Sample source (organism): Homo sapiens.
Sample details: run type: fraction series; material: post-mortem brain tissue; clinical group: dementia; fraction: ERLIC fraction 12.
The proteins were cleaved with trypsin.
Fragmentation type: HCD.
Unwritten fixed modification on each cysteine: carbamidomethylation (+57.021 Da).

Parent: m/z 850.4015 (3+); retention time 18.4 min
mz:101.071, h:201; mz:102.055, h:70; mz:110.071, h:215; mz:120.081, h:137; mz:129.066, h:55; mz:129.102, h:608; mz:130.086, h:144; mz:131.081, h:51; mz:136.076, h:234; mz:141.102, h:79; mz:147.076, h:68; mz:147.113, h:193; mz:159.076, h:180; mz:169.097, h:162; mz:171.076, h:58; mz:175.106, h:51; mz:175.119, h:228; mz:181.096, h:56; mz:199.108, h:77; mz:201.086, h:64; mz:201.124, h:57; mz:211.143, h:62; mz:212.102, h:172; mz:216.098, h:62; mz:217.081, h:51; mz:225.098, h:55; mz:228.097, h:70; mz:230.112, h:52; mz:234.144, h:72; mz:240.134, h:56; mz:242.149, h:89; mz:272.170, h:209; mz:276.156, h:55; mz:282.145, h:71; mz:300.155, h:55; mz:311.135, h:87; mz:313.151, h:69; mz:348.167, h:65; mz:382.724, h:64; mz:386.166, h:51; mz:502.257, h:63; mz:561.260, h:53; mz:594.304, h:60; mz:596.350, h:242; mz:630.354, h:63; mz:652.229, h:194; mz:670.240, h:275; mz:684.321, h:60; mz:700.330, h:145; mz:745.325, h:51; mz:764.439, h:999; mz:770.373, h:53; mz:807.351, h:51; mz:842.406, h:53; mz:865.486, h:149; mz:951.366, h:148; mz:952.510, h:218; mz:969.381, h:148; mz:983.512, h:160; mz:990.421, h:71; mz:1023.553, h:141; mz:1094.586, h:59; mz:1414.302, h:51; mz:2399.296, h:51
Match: N(+0.98)HDSSQPTTPSQSSAASTPAPNLPR
Estimated confidence: 75%
Also possible: NHDSSQ(+0.98)PTTPSQSSAASTPAPNLPR [15%]
The peaks do not settle the modification site.
Matched peaks, assuming the first: [(101.071, "Q immonium"), (110.071, "H immonium"), (131.081, "int. SA-CO"), (141.102, "int. PA-CO"), (159.076, "int. SA"), (169.097, "int. PA"), (175.119, "y1"), (181.096, "int. PT-H2O"), (199.108, "int. PT"), (211.143, "int. LP"), (212.102, "int. PN"), (216.098, "int. SQ"), (225.098, "a2"), (230.112, "int. SAA"), (272.170, "y2"), (282.145, "int. PTT-H2O"), (300.155, "int. PTT"), (313.151, "int. SQP"), (382.724, "y7 2+"), (596.350, "y5"), (652.229, "b6-H2O"), (670.240, "b6"), (764.439, "y7"), (865.486, "y8"), (951.366, "b9-H2O"), (952.510, "y9"), (969.381, "b9"), (1023.553, "y10"), (1094.586, "y11")]